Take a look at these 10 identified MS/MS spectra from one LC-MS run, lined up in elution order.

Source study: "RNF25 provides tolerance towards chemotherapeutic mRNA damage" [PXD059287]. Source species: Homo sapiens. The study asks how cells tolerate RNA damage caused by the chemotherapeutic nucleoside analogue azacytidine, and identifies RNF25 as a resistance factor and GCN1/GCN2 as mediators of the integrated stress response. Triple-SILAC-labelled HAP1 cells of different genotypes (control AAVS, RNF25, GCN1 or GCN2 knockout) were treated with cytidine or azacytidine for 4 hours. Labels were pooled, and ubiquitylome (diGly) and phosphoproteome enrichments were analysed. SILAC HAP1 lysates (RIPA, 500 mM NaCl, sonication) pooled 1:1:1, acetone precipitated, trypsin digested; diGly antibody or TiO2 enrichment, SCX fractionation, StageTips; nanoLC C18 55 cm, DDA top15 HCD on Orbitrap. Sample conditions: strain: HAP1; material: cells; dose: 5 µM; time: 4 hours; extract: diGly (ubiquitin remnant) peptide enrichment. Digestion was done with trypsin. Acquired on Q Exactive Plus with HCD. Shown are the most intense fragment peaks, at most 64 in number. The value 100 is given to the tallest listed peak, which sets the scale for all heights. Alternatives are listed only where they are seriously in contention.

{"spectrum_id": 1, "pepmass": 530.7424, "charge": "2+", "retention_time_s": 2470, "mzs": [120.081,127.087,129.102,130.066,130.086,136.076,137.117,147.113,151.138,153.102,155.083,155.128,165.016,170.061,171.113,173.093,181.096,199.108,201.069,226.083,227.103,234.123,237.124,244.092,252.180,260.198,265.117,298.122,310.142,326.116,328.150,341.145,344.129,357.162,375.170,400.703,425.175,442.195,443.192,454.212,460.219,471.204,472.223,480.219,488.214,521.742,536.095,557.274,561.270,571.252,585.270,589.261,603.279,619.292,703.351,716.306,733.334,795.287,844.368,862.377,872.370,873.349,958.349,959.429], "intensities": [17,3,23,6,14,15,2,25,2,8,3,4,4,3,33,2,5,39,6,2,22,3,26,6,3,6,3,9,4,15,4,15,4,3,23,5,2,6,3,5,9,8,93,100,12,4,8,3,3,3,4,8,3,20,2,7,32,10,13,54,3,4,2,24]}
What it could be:
#1 TPENFPC[+125.0477]K 90%
Protein: Plasminogen (PLG, P00747)
Peak labels: F immonium 120.081, y(1)-H2O 129.102, y(1)-NH3 130.086, y(1) 147.113, a(2) 171.113, b(2)-H2O 181.096, b(2) 199.108, internal-EN-H2O 226.083, internal-PE 227.103, internal-EN 244.092, internal-PC[+125.0477]-CO 298.122, b(3)-H2O 310.142, internal-PC[+125.0477] 326.116, b(3) 328.150, internal-PEN 341.145, y(2)-H2O 357.162, y(2) 375.170, b(4) 442.195, y(3)-H2O 454.212, y(3) 472.223, y(7) 2+ 480.219, internal-PENF 488.214, precursor-H2O 2+ 521.742, a(5) 561.270, b(5)-H2O 571.252, internal-PENFP 585.270, b(5) 589.261, y(4) 619.292, y(5)-NH3 716.306, y(5) 733.334, y(6)-H2O 844.368, y(6) 862.377, y(7) 959.429

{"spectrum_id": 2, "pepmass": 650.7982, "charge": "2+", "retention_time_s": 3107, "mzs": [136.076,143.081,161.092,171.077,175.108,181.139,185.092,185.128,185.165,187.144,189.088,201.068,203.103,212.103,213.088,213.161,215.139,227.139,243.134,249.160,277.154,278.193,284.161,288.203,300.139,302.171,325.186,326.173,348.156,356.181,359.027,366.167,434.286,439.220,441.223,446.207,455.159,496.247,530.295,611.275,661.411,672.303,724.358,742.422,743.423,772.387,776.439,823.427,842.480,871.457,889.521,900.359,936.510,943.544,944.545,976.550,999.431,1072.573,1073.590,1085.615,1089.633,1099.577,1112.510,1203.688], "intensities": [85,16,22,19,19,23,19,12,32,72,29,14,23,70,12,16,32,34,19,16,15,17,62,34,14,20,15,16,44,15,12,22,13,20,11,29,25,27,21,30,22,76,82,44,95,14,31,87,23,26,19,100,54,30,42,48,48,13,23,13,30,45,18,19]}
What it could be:
#1 STLVC[+125.0477]PEC[+125.0477]AK 90%
Peak labels: a(2) 161.092, b(2)-H2O 171.077, b(2) 189.088, b(3)-H2O 284.161, b(3) 302.171, y(3) 446.207, internal-C[+125.0477]PE 455.159, y(5) 672.303, y(6) 900.359, y(7) 999.431, y(8) 1112.510

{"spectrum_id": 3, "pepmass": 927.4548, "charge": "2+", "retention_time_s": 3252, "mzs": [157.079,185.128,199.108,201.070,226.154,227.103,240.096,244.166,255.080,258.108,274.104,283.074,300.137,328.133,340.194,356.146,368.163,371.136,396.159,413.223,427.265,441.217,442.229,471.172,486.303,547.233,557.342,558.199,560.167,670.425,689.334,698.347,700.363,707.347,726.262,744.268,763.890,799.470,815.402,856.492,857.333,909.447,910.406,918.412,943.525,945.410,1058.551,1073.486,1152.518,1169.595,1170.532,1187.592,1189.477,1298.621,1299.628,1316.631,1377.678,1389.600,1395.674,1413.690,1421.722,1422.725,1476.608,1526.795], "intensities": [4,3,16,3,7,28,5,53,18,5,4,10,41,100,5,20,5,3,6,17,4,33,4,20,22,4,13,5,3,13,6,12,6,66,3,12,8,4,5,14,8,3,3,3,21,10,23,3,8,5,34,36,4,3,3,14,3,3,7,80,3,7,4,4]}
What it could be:
#1 C[+125.0477]VLPEEDSGELAK[+114.0429]PK 90%
Protein: Serine-threonine kinase receptor-associated protein (STRAP, Q9Y3F4)
Peak labels: internal-LA 185.128, internal-PE-CO 199.108, a(1) 201.070, y(2)-H2O 226.154, internal-PE 227.103, y(2) 244.166, internal-SGE 274.104, a(2) 300.137, b(2) 328.133, internal-PEE 356.146, a(3) 413.223, internal-LAK[+114.0429] 427.265, b(3) 441.217, internal-PEED 471.172, y(3) 486.303, y(4) 557.342, y(5) 670.425, y(12)-H2O 2+ 698.347, y(12) 2+ 707.347, y(13) 2+ 763.890, y(6) 799.470, y(7) 856.492, y(8) 943.525, y(9) 1058.551, y(10) 1187.592, y(11)-H2O 1298.621, y(11)-H2O isotope 1299.628, y(11) 1316.631, y(12)-H2O 1395.674, y(12) 1413.690

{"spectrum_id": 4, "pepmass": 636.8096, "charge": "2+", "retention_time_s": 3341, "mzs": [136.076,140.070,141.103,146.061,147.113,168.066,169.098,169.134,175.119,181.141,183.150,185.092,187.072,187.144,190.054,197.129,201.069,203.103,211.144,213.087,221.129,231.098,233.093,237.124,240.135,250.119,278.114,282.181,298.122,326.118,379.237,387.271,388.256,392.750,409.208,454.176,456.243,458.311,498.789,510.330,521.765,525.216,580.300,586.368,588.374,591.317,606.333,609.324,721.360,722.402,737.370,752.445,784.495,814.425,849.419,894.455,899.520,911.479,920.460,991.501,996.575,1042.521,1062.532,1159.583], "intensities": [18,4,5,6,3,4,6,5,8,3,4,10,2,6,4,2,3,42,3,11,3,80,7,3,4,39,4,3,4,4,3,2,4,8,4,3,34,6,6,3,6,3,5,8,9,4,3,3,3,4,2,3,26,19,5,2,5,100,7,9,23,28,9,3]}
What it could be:
#1 TEMPC[+125.0477]QALVR 90%
Protein: Cytoskeleton-associated protein 5 (CKAP5, Q14008)
Peak labels: y(1) 175.119, a(2) 203.103, b(2)-H2O 213.087, b(2) 231.098, internal-PC[+125.0477]-CO 298.122, internal-PC[+125.0477] 326.118, y(3) 387.271, internal-PC[+125.0477]Q 454.176, y(7) 2+ 456.243, y(4) 458.311, y(8) 2+ 521.765, internal-PC[+125.0477]QA 525.216, y(5) 586.368, internal-PC[+125.0477]QALV 737.370, y(6) 814.425, y(7)-NH3 894.455, y(7) 911.479, y(8) 1042.521

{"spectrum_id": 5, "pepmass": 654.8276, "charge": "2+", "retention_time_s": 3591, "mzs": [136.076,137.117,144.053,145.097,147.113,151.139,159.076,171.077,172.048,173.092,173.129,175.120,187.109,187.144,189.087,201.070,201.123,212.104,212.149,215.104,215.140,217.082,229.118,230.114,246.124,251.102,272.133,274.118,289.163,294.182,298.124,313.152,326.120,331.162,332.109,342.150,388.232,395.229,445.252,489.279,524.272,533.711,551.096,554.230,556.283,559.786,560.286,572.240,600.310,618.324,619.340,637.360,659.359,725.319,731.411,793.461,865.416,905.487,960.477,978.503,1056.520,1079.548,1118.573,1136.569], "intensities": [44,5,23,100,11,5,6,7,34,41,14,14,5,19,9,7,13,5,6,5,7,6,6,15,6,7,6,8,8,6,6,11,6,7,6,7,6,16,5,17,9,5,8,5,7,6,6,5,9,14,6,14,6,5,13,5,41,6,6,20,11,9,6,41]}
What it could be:
#1 TAGTIC[+125.0477]LETFK 90%
Peak labels: a(2) 145.097, y(1) 147.113, internal-GT 159.076, b(2) 173.092, internal-TI-CO 187.144, b(3)-H2O 212.104, internal-TI 215.140, b(3) 230.114, y(2) 294.182, b(4)-H2O 313.152, b(4) 331.162, internal-IC[+125.0477] 342.150, y(3) 395.229, y(4) 524.272, internal-TIC[+125.0477]L 556.283, y(9)-H2O 2+ 559.786, y(9)-H2O 2+ isotope 560.286, internal-C[+125.0477]LET 572.240, y(5)-H2O 619.340, y(5) 637.360, y(6) 865.416, y(7) 978.503, y(8) 1079.548, y(9) 1136.569

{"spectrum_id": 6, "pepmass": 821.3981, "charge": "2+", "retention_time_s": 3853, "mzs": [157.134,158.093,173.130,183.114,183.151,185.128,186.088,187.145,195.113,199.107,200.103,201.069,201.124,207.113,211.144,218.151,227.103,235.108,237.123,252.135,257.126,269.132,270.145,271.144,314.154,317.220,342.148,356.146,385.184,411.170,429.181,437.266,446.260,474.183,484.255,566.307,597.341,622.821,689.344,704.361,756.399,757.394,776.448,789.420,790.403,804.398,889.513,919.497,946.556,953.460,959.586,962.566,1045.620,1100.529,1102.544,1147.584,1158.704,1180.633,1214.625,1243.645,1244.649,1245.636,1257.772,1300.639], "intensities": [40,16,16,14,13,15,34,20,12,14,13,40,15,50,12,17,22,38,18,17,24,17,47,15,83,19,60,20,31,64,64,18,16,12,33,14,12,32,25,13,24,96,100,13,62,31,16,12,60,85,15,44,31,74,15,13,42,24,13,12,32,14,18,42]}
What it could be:
#1 LC[+125.0477]SLFYTNEEVAK 90%
Protein: Matrin-3 (MATR3, P43243)
Peak labels: y(2)-NH3 201.124, y(2) 218.151, a(2) 314.154, y(3) 317.220, b(2) 342.148, b(3)-H2O 411.170, b(3) 429.181, y(4) 446.260, internal-TNEE 474.183, b(5) 689.344, y(7) 790.403, b(7) 953.460, y(9) 1100.529, y(11) 1300.639

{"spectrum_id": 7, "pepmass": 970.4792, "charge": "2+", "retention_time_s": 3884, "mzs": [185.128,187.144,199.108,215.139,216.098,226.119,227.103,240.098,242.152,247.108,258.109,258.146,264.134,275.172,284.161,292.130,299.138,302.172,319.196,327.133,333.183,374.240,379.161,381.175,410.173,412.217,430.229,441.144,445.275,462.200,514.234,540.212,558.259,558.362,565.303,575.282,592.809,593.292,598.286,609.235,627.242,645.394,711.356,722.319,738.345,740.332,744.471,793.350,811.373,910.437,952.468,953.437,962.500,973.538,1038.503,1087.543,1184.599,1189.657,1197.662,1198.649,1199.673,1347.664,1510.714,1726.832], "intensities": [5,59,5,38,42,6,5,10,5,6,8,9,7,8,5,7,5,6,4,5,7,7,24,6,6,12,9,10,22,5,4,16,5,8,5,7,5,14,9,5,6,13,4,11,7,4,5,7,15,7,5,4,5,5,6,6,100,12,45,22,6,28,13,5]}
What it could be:
#1 TLSQYYPDC[+125.0477]VSIAVQK 90%
Protein: Methylcytosine dioxygenase TET2 (TET2, Q6N021)
Peak labels: internal-IA 185.128, a(2) 187.144, b(2) 215.139, internal-SQ 216.098, y(2)-NH3 258.146, internal-QY-CO 264.134, y(2) 275.172, b(3)-H2O 284.161, internal-QY 292.130, internal-YY-CO 299.138, b(3) 302.172, internal-YY 327.133, y(3) 374.240, internal-SQY 379.161, b(4)-H2O 412.217, b(4) 430.229, internal-PDC[+125.0477] 441.144, y(4) 445.275, internal-PDC[+125.0477]V 540.212, y(5) 558.362, a(5) 565.303, b(5)-H2O 575.282, y(10) 2+ 592.809, b(5) 593.292, internal-PDC[+125.0477]VS 627.242, y(6) 645.394, b(6)-H2O 738.345, internal-PDC[+125.0477]VSI 740.332, y(7) 744.471, y(13)-NH3 2+ 811.373, y(9) 1087.543, y(10) 1184.599, y(11) 1347.664, y(12) 1510.714

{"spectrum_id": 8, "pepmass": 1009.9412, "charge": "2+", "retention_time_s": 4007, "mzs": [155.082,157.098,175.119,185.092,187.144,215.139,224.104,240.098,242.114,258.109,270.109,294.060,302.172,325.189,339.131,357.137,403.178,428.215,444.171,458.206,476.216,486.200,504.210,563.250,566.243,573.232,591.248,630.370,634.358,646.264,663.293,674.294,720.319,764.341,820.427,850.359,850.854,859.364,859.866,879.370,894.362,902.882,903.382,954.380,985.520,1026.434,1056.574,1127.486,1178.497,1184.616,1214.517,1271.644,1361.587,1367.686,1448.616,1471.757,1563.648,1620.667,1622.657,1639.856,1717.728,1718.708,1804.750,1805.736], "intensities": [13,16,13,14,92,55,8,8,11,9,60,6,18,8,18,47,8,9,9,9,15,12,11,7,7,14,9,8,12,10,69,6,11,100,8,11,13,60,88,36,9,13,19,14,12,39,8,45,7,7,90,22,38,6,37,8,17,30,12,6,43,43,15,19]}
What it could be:
#1 TLSPGDSFSTFDTPYC[+125.0477]R 90%
Protein: Omega-amidase NIT2 (NIT2, Q9NQR4)
Peak labels: internal-PG 155.082, internal-SP-CO 157.098, y(1) 175.119, internal-SP 185.092, a(2) 187.144, b(2) 215.139, internal-SPG-H2O 224.104, internal-SPG 242.114, internal-PGD 270.109, b(3) 302.172, y(2) 403.178, internal-PGDSF 504.210, y(3) 566.243, y(4)-NH3 646.264, y(4) 663.293, y(5) 764.341, y(14)-H2O 2+ 850.359, y(14)-NH3 2+ 850.854, y(14) 2+ 859.364, y(14) 2+ isotope 859.866, y(6) 879.370, y(15)-NH3 2+ 894.362, y(15) 2+ 902.882, y(15) 2+ isotope 903.382, y(7) 1026.434, y(8) 1127.486, y(9) 1214.517, y(10) 1361.587, y(11) 1448.616, y(12) 1563.648, y(13) 1620.667, y(14) 1717.728, y(15) 1804.750

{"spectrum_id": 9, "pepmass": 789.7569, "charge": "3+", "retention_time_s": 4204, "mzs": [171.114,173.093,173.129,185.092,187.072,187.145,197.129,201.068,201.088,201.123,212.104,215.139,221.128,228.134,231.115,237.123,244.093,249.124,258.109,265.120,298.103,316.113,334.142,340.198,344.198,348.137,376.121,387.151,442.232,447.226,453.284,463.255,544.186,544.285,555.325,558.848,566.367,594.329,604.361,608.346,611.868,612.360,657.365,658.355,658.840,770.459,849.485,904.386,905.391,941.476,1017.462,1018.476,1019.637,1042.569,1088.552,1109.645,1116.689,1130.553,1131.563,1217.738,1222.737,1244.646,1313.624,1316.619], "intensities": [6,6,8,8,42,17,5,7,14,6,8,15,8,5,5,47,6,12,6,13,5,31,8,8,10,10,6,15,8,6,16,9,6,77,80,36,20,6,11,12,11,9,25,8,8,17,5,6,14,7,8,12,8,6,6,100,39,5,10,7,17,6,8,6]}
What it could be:
#1 DAEAEGLSGTTLLPK(+114.04)LIPSGAGR 90%
Mass error: +2.0 ppm; Cleavages seen: 9 of 22; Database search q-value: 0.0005; Protein: Prenylated Rab acceptor protein 1 (RABAC1, Q9UI14)
Peak labels: internal-GL 171.114, internal-AE-CO 173.093, internal-LS-CO 173.129, internal-PS 185.092, b(2) 187.072, internal-TL-CO 187.145, internal-TL-H2O 197.129, internal-AE 201.088, internal-LS 201.123, internal-TL 215.139, internal-AEG 258.109, b(3)-H2O 298.103, b(3) 316.113, internal-PK(+114.04) 340.198, b(4) 387.151, y(5) 447.226, internal-LPK(+114.04) 453.284, y(6) 544.285, y(10) 2+ 555.325, internal-LLPK(+114.04) 566.367, y(11) 2+ 611.868, y(7) 657.365, y(8) 770.459, b(22)-NH3 2+ 1088.552, y(10) 1109.645, y(11) 1222.737

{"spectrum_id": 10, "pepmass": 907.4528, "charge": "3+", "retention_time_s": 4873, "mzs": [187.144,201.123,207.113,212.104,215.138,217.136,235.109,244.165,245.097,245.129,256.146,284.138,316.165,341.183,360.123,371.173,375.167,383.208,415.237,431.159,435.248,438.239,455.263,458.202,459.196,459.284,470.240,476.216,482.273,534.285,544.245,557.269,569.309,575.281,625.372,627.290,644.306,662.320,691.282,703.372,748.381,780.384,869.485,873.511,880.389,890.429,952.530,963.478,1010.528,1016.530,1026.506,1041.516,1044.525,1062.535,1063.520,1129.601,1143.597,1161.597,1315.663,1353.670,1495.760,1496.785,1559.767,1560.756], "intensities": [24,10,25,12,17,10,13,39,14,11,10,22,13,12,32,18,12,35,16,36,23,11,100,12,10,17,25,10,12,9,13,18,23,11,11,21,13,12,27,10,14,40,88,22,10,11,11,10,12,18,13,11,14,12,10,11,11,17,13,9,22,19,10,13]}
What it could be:
#1 SFGTTVSPWVVPM(+15.99)DALM(+15.99)PFAVPNPK 90%
Mass error: -0.9 ppm; Cleavages seen: 10 of 24; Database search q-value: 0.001; Protein: Fumarylacetoacetase (FAH, P16930)
Peak labels: internal-TV 201.123, a(2) 207.113, internal-PN 212.104, internal-PF-CO 217.136, b(2) 235.109, y(2) 244.165, internal-PM(+15.99) 245.097, internal-PF 245.129, internal-PW-CO 256.146, internal-PW 284.138, internal-PFA 316.165, y(3)-NH3 341.183, internal-PM(+15.99)D 360.123, internal-SPW 371.173, b(4)-H2O 375.167, internal-PWV 383.208, internal-PFAV 415.237, internal-PM(+15.99)DA 431.159, y(8) 2+ 435.248, y(4)-NH3 438.239, y(4) 455.263, internal-VSPW 470.240, b(5)-H2O 476.216, internal-PM(+15.99)DAL 544.245, b(6)-H2O 575.281, y(6) 625.372, b(7)-H2O 662.320, internal-PM(+15.99)DALM(+15.99) 691.282, y(14)-CH4SO 2+ 748.381, y(14) 2+ 780.384, y(8) 869.485, y(9)-CH4SO 952.530, y(17)-H2O 2+ 963.478, y(9) 1016.530, b(10)-H2O 1044.525, b(10) 1062.535, y(10) 1129.601, b(11)-H2O 1143.597, b(11) 1161.597, y(12) 1315.663, y(14)-CH4SO 1495.760, y(14) 1559.767